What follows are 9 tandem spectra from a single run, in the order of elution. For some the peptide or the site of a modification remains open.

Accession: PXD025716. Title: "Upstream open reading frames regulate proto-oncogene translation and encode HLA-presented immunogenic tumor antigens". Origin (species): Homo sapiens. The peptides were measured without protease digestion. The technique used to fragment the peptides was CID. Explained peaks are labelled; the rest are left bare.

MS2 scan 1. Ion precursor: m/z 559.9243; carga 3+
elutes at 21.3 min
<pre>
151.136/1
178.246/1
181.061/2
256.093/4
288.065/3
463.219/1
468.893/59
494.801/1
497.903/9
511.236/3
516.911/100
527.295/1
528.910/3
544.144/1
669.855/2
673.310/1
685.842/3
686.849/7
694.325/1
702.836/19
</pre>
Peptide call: unassigned

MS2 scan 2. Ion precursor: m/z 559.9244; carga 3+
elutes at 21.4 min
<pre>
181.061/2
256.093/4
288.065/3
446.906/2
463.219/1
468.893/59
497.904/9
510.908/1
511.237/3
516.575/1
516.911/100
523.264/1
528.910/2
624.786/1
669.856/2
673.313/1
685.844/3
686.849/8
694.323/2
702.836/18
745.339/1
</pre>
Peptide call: no confident match

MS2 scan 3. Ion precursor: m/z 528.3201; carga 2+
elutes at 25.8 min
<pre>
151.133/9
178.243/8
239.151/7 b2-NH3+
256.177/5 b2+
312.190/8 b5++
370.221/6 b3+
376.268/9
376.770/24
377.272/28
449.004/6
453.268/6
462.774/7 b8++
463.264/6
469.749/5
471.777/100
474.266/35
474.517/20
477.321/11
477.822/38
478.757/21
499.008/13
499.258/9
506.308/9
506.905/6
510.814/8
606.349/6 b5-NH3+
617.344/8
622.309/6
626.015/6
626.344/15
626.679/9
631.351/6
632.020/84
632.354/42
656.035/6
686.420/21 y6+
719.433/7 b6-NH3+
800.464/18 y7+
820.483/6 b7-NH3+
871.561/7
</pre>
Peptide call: VRNPRITSL
How sure: 0.90
Other possibilities: -
Calculated mass: 1054.6247 Da; Intensity explained: 14%; Cleavages seen: 4 of 8; Protein match: Centrosomal protein of 192 kDa (CEP192, Q8TEP8)

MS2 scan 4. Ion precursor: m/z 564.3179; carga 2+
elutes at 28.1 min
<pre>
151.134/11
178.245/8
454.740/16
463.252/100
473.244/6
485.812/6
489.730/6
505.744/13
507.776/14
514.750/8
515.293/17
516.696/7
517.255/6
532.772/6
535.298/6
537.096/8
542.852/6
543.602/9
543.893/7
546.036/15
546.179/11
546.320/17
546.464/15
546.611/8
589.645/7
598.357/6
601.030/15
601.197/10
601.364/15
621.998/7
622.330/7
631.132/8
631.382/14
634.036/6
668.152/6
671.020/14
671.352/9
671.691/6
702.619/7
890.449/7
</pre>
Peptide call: unidentified

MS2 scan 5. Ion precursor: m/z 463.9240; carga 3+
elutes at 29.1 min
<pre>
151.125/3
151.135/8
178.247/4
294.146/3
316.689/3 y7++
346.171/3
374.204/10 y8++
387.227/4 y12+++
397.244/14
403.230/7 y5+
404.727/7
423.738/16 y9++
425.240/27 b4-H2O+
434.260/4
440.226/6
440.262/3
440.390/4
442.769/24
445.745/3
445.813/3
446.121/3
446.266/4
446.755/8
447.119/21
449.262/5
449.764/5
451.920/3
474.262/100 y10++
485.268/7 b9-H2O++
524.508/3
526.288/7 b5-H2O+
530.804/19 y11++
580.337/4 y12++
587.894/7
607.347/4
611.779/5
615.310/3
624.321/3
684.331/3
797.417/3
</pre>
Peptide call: ETVITVDTKAAGKG
How sure: 0.99
Other possibilities: -
Calculated mass: 1388.7511 Da; Intensity explained: 55%; Cleavages seen: 7 of 13; Protein match: Filamin-A (FLNA, P21333)

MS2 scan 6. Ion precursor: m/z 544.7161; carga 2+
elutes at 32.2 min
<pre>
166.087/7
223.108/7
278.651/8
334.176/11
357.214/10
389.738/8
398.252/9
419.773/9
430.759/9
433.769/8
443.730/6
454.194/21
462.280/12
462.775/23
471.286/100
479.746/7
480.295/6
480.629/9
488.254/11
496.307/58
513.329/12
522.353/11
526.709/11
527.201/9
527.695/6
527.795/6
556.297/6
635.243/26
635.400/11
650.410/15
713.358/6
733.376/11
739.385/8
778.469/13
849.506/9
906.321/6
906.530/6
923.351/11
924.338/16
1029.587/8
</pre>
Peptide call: unknown

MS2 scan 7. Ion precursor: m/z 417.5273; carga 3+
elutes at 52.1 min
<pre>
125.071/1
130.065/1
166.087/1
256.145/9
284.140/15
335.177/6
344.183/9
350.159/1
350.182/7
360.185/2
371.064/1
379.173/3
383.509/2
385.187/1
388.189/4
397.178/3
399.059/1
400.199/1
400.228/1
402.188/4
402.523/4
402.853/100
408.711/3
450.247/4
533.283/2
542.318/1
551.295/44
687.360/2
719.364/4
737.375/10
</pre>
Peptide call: no confident match

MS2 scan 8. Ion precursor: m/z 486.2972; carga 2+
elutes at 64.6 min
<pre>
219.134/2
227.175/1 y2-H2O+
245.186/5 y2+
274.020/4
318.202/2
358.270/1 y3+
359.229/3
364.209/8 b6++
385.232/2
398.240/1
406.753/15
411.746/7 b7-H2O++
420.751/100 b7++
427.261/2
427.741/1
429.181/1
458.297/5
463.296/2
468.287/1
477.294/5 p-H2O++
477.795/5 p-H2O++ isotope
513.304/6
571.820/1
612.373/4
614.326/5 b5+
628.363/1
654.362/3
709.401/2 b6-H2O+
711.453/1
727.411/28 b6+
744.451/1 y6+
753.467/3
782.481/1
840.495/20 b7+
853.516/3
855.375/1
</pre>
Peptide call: ARKEEILL
How sure: 0.80
Other possibilities: ARSGLELLL 0.10

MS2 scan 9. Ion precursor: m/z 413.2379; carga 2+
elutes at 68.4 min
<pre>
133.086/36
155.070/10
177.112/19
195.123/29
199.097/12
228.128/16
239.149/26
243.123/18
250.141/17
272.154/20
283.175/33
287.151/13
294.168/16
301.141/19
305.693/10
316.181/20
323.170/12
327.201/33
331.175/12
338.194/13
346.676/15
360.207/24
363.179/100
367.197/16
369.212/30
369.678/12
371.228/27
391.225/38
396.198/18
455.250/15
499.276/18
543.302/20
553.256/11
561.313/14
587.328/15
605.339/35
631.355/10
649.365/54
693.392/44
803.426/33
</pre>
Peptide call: no reliable match